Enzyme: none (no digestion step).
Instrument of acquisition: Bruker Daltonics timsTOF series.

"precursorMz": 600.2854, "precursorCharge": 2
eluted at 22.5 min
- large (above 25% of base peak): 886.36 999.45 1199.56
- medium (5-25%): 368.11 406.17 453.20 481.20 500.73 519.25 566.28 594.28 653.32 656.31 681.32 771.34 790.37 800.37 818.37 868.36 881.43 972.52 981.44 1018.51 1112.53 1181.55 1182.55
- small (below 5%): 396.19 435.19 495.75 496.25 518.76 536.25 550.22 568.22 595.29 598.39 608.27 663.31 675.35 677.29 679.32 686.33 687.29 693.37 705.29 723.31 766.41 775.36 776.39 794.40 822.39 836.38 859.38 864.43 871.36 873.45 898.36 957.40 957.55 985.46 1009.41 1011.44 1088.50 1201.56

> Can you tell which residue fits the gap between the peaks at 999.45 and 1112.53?
A difference of 113.08 is observed; it matches leucine or isoleucine (L/I), residue mass 113.08.

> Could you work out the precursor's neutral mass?
Mass (neutral) 1198.556 Da, computed as (m/z − 1.00728) × 2.

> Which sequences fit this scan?
SILDDHISHY
Certainty: 99%

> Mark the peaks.
368.11 [internal DDH], 406.17 [y3], 453.20 [internal DHIS], 481.20 [internal LDDH], 519.25 [y4], 653.32 [a6], 656.31 [y5], 663.31 [b6-H2O], 681.32 [b6], 766.41 [a7], 771.34 [y6], 776.39 [b7-H2O], 794.40 [b7], 868.36 [y7-H2O], 881.43 [b8], 886.36 [y7], 981.44 [y8-H2O], 999.45 [y8], 1018.51 [b9], 1112.53 [y9], 1199.56 [parent]

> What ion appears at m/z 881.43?
Ion b8 is the peak at m/z 881.43: the first 8 residues (SILDDHIS), charge 1+.

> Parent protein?
Mesoderm-specific transcript homolog protein (MEST, Q5EB52), residues 306 to 315.